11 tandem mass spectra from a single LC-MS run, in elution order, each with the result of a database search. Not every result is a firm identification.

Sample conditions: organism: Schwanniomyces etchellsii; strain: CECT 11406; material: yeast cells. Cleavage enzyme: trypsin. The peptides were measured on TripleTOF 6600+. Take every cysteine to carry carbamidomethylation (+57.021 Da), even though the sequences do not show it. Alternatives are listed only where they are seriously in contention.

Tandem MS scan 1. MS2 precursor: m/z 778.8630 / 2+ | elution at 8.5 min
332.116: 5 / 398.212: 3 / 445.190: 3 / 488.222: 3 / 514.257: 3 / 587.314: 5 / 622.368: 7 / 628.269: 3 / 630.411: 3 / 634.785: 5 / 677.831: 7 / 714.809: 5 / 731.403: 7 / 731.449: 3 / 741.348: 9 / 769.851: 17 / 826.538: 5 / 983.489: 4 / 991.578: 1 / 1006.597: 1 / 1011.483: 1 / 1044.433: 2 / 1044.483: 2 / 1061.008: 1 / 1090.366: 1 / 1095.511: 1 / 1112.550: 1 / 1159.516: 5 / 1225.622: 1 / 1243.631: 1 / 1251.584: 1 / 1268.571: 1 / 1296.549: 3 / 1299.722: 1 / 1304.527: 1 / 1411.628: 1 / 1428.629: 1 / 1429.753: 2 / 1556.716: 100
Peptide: SDELENKLDDHNK
Est. probability: 99%
Bonds covered: 9 of 12; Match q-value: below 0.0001; Stretches of unproven order: S1-D2, N6-K7, N12-K13
Marked peaks: 398.212 = y3 +HNK; 628.269 = y5 +DD; 741.348 = y6 +L; 983.489 = y8 +NK; 1112.550 = y9 +E; 1225.622 = y10 +L; 677.831 = y11++ +E; 445.190 = b4; 1044.483 = b9; 1159.516 = b10 +D; 1296.549 = b11 +H; 1095.511 = y9-NH3; 1268.571 = a11; 769.851 = precursor-H2O++; 1556.716 = precursor

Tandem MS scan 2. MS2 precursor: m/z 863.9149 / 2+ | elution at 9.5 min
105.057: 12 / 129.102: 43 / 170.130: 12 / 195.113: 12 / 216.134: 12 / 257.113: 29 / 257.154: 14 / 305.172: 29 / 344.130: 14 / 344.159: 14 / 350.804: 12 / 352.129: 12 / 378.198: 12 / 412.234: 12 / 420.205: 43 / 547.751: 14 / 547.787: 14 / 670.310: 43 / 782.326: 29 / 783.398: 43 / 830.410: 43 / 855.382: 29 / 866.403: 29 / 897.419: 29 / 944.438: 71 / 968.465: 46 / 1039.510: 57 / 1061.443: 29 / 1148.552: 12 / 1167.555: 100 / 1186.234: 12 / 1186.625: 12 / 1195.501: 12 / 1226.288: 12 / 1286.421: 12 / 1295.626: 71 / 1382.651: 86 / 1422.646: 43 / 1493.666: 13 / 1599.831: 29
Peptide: SKESQQAANSYLDSAK
Est. probability: 99%
Bonds covered: 10 of 15; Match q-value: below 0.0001; Stretches of unproven order: S1-K2, S10-L12, S14-K16
Marked peaks: 420.205 = y4; 783.398 = y7 +SYL; 897.419 = y8 +N; 968.465 = y9 +A; 1039.510 = y10 +A; 1167.555 = y11 +Q; 1295.626 = y12 +Q; 1382.651 = y13 +S; 216.134 = b2 +SK; 830.410 = b8; 944.438 = b9 +N; 1422.646 = b13; 129.102 = y1-H2O; 1493.666 = y14-H2O; 670.310 = b6-H2O

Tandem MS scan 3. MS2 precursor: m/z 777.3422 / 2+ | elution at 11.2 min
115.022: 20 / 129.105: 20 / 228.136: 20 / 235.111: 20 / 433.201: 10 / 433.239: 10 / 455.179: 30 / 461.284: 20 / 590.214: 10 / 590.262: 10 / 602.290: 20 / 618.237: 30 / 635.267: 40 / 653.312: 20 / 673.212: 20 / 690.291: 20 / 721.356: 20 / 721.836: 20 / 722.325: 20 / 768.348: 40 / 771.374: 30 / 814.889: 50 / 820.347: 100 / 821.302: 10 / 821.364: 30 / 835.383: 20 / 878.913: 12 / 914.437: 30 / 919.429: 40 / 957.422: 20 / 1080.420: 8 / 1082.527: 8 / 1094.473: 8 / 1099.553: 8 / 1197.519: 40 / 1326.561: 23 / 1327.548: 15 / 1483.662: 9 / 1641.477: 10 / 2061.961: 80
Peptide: QVEDYVTGNDGSNR
Est. probability: 90%
Bonds covered: 5 of 13; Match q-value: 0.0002; Stretches of unproven order: Q1-V2, D4-Y5, G8-R14
Marked peaks: 820.347 = y8; 919.429 = y9 +V; 1197.519 = y11 +DY; 1326.561 = y12 +E; 228.136 = b2 +QV; 635.267 = b5 +EDY; 835.383 = b7 +VT; 590.262 = y11-H2O++; 455.179 = b4-NH3; 618.237 = b5-NH3; 768.348 = precursor-H2O++

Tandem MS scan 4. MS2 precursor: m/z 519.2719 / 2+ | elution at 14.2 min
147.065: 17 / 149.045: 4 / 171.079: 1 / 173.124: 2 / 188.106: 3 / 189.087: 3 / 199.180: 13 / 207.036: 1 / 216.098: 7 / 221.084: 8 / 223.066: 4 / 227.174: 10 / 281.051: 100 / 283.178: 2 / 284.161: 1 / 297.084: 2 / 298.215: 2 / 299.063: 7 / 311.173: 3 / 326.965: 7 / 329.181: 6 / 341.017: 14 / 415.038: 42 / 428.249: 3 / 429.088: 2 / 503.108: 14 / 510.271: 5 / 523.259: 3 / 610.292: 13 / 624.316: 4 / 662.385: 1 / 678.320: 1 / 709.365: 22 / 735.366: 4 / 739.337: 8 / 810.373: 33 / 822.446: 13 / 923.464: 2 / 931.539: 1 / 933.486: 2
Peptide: NTIVSSFNR
Est. probability: 99%
Bonds covered: 4 of 8; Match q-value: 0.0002; Stretches of unproven order: N1-T2, S6-R9
Marked peaks: 523.259 = y4; 610.292 = y5 +S; 709.365 = y6 +V; 822.446 = y7 +I; 216.098 = b2 +NT; 329.181 = b3 +I; 428.249 = b4 +V; 311.173 = b3-H2O; 510.271 = precursor-H2O++

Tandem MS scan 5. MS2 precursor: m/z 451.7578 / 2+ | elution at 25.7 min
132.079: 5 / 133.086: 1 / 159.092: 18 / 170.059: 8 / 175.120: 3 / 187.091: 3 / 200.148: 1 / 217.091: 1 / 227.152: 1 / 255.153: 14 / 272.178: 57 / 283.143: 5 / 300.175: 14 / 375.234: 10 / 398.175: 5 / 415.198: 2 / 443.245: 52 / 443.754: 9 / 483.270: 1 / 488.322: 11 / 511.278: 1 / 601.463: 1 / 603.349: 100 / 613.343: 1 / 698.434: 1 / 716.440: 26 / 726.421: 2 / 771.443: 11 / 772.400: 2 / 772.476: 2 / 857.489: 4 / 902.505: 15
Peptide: WIDISLR
Est. probability: 99%
Bonds covered: 5 of 6; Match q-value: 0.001; Stretches of unproven order: S5-L6
Marked peaks: 175.120 = y1 +R; 375.234 = y3 +SL; 488.322 = y4 +I; 603.349 = y5 +D; 716.440 = y6 +I; 300.175 = b2 +WI; 415.198 = b3 +D; 272.178 = a2; 443.245 = precursor-NH3++; 159.092 = imm(W)

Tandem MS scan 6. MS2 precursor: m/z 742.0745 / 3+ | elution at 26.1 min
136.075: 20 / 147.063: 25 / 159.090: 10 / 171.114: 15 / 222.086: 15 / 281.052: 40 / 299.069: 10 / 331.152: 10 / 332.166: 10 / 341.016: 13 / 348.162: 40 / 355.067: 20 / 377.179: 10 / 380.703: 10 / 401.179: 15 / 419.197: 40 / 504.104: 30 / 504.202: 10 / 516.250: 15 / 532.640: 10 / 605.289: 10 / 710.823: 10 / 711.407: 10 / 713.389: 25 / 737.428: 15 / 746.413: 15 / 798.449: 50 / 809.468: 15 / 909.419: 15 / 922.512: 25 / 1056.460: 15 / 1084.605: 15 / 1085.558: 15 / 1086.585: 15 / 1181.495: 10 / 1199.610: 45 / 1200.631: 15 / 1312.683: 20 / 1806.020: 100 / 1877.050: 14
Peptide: SPYAPIPQIQAADRTDLVLR
Est. probability: 60%
Marked peaks: 798.449 = y14++; 1806.020 = y16 +PI; 1877.050 = y17 +A; 348.162 = b3 +SPY; 419.197 = b4 +A; 516.250 = b5 +P; 401.179 = b4-H2O; 136.075 = imm(Y)

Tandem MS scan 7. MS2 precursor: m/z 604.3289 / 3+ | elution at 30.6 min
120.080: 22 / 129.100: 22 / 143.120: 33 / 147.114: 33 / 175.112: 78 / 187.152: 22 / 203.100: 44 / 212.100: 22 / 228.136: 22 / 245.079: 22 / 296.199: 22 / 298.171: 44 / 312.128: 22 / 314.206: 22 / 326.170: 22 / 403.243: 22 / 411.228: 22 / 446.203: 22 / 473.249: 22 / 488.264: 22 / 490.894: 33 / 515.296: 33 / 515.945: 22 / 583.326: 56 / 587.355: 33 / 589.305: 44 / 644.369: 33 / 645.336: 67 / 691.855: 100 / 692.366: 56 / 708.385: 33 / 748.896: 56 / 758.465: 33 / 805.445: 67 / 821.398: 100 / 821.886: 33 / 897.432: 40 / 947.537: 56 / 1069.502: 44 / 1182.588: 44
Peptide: TTILSLITADHPQSWK
Est. probability: 90%
Bonds covered: 7 of 15; Stretches of unproven order: S5-L6, T8-A9, D10-H11, P12-W15
Marked peaks: 147.114 = y1 +K; 645.336 = y5; 897.432 = y7 +DH; 1069.502 = y9 +TA; 1182.588 = y10 +I; 691.855 = y12++ +SL; 203.100 = b2 +TT; 129.100 = y1-H2O; 298.171 = b3-H2O; 296.199 = int(ILS-H2O); 314.206 = int(ILS)

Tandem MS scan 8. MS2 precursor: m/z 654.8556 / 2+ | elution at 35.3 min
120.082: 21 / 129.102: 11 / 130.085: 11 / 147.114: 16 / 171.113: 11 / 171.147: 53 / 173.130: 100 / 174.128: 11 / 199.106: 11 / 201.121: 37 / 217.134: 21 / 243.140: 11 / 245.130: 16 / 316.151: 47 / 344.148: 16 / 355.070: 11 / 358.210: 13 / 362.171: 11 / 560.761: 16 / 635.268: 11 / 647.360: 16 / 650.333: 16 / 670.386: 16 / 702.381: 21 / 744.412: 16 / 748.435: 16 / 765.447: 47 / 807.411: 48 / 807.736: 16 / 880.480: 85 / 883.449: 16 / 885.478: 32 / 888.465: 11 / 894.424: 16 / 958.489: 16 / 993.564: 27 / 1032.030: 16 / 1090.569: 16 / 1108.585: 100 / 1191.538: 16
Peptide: SLDLDGFLSTIK
Est. probability: 90%
Bonds covered: 5 of 11; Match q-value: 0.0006; Stretches of unproven order: S1-L2, G6-I11
Marked peaks: 147.114 = y1 +K; 765.447 = y7; 880.480 = y8 +D; 993.564 = y9 +L; 1108.585 = y10 +D; 201.121 = b2 +SL; 316.151 = b3 +D; 129.102 = y1-H2O; 130.085 = y1-NH3; 748.435 = y7-NH3; 1090.569 = y10-H2O; 173.130 = a2; 344.148 = int(DLD); 120.082 = imm(F)

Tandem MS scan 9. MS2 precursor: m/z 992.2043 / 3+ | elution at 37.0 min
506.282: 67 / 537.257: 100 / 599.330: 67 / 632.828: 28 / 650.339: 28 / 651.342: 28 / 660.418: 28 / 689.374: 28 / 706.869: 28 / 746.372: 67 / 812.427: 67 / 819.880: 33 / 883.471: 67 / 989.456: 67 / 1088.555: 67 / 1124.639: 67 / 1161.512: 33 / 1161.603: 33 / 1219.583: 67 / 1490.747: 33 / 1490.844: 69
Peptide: VPQIKPEEVDEILFGGVLQANVGQAPAR
Est. probability: 60%
Marked peaks: 599.330 = y6; 812.427 = y8 +NV; 883.471 = y9 +A; 506.282 = y10++ +Q; 1124.639 = y11 +L; 632.828 = b11++; 689.374 = b12++ +I; 1490.844 = b13 +L

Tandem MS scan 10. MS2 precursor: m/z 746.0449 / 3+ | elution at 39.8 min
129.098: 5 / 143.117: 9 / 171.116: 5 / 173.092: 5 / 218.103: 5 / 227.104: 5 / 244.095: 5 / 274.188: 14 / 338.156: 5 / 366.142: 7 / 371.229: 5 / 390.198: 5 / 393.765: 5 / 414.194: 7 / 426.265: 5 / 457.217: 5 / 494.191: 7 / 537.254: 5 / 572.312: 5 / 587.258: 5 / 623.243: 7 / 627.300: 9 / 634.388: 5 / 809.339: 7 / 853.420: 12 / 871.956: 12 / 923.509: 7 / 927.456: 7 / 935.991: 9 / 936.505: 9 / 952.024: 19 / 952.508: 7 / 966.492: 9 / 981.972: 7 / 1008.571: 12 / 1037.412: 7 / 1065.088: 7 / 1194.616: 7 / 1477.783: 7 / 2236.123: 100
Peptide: [+42.0106]-ADHQEADIDSIVDRLLEVR
Est. probability: 90%
Bonds covered: 5 of 18; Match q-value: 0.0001; Stretches of unproven order: A1-H3, A6-D9, S10-E17, V18-R19
Marked peaks: 274.188 = y2 +VR; 871.956 = y15++; 935.991 = y16++ +Q; 366.142 = b3 +[+42.0106]-ADH; 494.191 = b4 +Q; 623.243 = b5 +E; 1037.412 = b9; 981.972 = b17++; 2236.123 = precursor

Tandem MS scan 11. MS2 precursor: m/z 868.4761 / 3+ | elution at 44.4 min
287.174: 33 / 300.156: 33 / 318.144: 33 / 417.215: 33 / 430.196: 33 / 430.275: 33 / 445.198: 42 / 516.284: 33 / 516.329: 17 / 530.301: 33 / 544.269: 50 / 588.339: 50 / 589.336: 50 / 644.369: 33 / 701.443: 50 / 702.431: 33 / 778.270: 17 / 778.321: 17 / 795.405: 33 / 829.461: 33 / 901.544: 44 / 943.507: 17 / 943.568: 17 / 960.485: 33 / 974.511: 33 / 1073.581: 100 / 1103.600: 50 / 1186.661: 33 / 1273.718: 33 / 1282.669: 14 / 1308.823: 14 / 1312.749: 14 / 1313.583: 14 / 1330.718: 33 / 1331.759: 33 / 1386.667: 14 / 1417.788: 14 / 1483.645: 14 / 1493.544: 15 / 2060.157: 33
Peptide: LMAEVPYGVLLSGGLDSSLIASIAAR
Est. probability: 90%
Bonds covered: 10 of 25; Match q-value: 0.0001; Stretches of unproven order: L1-V5, P6-V9, S12-G13, G14-L15, D16-S17, S18-L19, A21-S22, I23-R26
Marked peaks: 430.275 = y4; 588.339 = y6 +AS; 701.443 = y7 +I; 901.544 = y9 +SL; 1103.600 = y11 +DS; 1273.718 = y13 +GL; 1417.788 = y15 +SG; 2060.157 = y21; 544.269 = b5; 960.485 = b9; 1073.581 = b10 +L; 1186.661 = b11 +L; 1330.718 = b13 +SG; 1312.749 = y14-H2O; 516.284 = a5; 300.156 = int(AEV); 318.144 = int(PYG); 417.215 = int(VPYG); 530.301 = int(PYGVL)